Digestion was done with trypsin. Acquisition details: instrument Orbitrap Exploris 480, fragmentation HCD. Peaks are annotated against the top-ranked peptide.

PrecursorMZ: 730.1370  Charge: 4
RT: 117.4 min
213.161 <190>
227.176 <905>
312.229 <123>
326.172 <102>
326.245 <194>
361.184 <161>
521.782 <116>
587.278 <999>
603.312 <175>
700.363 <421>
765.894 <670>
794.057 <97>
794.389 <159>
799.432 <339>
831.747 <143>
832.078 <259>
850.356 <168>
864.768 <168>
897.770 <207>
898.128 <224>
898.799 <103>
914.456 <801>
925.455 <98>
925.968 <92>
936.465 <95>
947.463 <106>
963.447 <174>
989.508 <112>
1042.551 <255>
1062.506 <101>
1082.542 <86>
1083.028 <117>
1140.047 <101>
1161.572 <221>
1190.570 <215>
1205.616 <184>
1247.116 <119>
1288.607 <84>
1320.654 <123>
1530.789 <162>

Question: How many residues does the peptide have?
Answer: Peptide length = 26 residues.

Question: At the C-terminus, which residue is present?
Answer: R (arginine).

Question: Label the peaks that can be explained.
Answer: 361.184 (y3 +ADR) | 587.278 (y5 +PE) | 700.363 (y6 +I) | 799.432 (y7 +V) | 914.456 (y8 +D) | 1042.551 (y9 +K) | 521.782 (y9 2+) | 1205.616 (y10 +Y) | 603.312 (y10 2+) | 1320.654 (y11 +D) | 1530.789 (y13 +PL) | 765.894 (y13 2+) | 925.455 (y16 2+ +FGD) | 989.508 (y17 2+ +K) | 1082.542 (y19 2+ +GE) | 1140.047 (y20 2+ +D) | 1190.570 (y21 2+ +T) | 794.057 (y21 3+) | 1247.116 (y22 2+ +I) | 831.747 (y22 3+) | 864.768 (y23 3+ +V) | 227.176 (b2 +IL) | 326.245 (b3 +V) | 213.161 (int LV) | 312.229 (int LVV) | 326.172 (int DPL) | 794.389 (y21 3+ 13C) | 832.078 (y22 3+ 13C)

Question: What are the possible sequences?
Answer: ILVVITDGEKFGDPLDYKDVIPEADR
Chance of being right: 99%
Could also be: none

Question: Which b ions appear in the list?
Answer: b2 and b3.

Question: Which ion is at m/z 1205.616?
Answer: The ion observed at m/z 1205.616 is y10. It represents the last 10 residues (YKDVIPEADR), charge 1+.

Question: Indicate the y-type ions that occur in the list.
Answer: y3, y5, y6, y7, y8, y9, y10, y11, y13, y16, y17, y19, y20, y21, y22 and y23.